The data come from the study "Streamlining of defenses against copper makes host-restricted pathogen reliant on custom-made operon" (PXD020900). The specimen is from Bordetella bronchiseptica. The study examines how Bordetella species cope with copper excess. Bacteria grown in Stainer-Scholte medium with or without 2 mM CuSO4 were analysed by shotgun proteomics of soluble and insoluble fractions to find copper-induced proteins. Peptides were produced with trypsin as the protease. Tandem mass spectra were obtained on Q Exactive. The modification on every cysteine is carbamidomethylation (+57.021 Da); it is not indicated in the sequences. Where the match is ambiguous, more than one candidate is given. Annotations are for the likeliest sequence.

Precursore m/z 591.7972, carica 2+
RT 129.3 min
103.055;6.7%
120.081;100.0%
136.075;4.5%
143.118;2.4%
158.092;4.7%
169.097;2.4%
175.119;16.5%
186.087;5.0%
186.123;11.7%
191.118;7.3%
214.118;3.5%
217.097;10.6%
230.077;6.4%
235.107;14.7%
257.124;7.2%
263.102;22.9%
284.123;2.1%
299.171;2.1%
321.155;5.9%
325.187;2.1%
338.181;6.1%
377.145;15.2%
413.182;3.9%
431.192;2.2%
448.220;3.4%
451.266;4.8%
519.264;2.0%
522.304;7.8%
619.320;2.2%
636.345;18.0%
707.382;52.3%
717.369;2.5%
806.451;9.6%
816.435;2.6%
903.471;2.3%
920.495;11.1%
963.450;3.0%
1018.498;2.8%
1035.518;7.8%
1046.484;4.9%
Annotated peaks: 175.12 is y1, 338.18 is y2, 451.27 is y3, 522.30 is y4, 636.35 is y5, 707.38 is y6, 806.45 is y7, 920.50 is y8, 1035.52 is y9, 263.10 is b2, 377.15 is b3, 158.09 is y1-NH3, 321.16 is y2-NH3, 619.32 is y5-NH3, 903.47 is y8-NH3, 1018.50 is y9-NH3, 235.11 is a2, 186.09 is AN internal, 186.12 is NV-CO internal, 214.12 is NV internal, 230.08 is DN internal, 257.12 is ANA internal, 299.17 is NAL internal, 120.08 is immonium F, 136.08 is immonium Y
Candidate sequences:
1. FDNVANALYR - confident
Mods: none; Precursor mass error: -2.6 ppm; Backbone bonds with an ion: 9 of 9; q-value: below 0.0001; Organism: Bordetella bronchiseptica